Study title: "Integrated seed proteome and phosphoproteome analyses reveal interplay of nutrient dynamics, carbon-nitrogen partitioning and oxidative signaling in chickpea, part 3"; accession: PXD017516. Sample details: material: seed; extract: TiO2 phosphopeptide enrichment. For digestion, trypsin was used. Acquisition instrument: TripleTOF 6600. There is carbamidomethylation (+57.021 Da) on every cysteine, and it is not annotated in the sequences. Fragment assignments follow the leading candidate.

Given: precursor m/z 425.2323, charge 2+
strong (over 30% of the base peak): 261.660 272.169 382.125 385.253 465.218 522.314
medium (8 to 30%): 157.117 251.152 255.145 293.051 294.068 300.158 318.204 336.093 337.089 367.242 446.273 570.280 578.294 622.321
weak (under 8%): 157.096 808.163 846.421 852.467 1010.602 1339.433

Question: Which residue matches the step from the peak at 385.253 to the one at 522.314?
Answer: Between the peaks lies a gap of 137.061, matching histidine (H), for which the residue mass is 137.059.

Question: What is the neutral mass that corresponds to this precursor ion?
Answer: 848.450 Da, which is the difference m/z − 1.00728 multiplied by 2.

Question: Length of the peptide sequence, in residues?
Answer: Its length is 7 residues.

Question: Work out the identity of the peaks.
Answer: [(272.169, "y2+ +PR"), (385.253, "y3+ +I"), (522.314, "y4+ +H"), (261.660, "y4++"), (318.204, "y5++ +I"), (465.218, "b4+"), (578.294, "b5+ +I"), (255.145, "y2-NH3+"), (367.242, "y3-H2O+"), (300.158, "a3+"), (251.152, "IH internal")]

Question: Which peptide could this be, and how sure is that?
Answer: [Acetyl]-GDIHIPR (0.99)

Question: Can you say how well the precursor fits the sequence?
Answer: Computed m/z 425.2325, giving -0.5 ppm error.